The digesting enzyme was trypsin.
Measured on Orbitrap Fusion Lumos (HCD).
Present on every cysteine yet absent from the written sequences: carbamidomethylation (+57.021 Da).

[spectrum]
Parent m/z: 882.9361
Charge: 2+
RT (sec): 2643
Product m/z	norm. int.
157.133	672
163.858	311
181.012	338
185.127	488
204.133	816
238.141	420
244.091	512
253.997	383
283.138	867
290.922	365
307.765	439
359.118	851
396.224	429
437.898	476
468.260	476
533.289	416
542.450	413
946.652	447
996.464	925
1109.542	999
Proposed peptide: AINEDILDQGYTVEGK
Conf.: 90%
Calculated mass: 1763.8578 Da; Explained intensity: 47%; Neutral mass: 1763.858 Da; Residues whose order the peaks leave open: A1-I2, N3-I6, D8-Y11, T12-E14, G15-K16
Fragment ions: 204.133 (y_2); 533.289 (y_5); 996.464 (y_9); 1109.542 (y_10); 185.127 (b_2); 157.133 (a_2); 359.118 (NED internal)